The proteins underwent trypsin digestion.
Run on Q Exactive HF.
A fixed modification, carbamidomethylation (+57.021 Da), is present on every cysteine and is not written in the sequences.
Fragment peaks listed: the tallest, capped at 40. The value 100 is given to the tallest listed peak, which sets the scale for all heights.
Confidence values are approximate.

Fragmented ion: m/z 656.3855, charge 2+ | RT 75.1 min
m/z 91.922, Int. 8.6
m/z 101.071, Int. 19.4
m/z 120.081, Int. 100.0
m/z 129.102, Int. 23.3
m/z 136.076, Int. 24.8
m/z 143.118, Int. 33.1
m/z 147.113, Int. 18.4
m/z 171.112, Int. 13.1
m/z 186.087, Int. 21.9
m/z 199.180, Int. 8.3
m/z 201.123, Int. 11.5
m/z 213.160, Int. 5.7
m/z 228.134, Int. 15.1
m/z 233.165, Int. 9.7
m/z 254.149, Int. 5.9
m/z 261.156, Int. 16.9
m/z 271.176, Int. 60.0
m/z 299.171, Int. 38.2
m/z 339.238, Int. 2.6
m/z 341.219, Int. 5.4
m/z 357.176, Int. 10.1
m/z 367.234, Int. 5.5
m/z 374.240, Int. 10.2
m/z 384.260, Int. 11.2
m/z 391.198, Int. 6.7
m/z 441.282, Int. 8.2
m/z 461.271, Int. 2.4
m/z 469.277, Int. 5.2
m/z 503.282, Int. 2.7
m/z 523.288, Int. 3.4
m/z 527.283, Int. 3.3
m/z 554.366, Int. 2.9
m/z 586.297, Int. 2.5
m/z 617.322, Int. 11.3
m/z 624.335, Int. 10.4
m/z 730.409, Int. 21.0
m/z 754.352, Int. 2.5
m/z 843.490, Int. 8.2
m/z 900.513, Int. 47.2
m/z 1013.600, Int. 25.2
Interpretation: AGGILGILNELNK
Assignment confidence: 0.99
Mods: none; Formula: C58H102N16O18; Calculated mass: 1310.7558 Da; Bonds covered: 10 of 12
Assigned peaks: 101.071 a2+; 129.102 y1-H2O+; 147.113 y1+; 186.087 b3+; 228.134 internal GGI; 261.156 y2+; 271.176 a4+; 299.171 b4+; 341.219 internal ILN; 357.176 internal LNE; 374.240 y3+; 441.282 a6+; 469.277 b6+; 503.282 y4+; 617.322 y5+; 730.409 y6+; 843.490 y7+; 900.513 y8+; 1013.600 y9+